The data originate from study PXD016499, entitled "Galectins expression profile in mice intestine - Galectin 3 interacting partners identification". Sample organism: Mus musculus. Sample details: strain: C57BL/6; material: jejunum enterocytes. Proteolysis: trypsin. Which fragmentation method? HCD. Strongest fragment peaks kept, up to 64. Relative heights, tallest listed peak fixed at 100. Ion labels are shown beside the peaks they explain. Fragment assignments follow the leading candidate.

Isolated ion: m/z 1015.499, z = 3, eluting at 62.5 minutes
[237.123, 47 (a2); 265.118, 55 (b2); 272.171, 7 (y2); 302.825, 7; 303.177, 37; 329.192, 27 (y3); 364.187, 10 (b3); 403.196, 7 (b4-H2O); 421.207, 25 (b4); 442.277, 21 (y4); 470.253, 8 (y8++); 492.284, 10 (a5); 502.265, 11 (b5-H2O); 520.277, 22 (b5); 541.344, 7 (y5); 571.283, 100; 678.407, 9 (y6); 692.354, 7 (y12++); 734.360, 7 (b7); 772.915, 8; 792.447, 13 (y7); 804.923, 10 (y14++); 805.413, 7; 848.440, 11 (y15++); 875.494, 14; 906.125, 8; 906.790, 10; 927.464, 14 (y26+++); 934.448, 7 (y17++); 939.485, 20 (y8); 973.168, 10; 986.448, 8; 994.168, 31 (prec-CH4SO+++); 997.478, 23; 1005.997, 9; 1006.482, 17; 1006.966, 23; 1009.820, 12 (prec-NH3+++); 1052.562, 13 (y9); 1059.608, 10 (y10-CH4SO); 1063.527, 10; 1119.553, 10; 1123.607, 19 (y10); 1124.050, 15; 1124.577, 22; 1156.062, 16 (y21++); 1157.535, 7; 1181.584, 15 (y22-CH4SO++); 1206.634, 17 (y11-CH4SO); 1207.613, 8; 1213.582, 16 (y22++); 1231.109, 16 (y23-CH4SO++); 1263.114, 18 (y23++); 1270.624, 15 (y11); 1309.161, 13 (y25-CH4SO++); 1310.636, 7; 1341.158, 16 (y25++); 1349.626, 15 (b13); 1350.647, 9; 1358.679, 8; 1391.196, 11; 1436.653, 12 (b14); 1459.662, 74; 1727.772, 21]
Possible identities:
1. TYVGVVDGEKEGDSPQLM(+15.99)AIM(+15.99)NHVLGPR (prob. 0.99)
Modifications: oxidation on M18 and oxidation on M21; Chemical formula: C130H210N36O44S2; Monoisotopic mass: 3043.4743 Da; Share of listed intensity explained: 56%; Bonds covered: 20 of 27; From protein: Villin-1 (Vil1, Q62468); Residues: 206-233; Organism: Mus musculus; Precursor neutral mass: 3043.475 Da; Order not shown by the fragments: T1-Y2, G8-E11, G12-D13, P15-Q16, P27-R28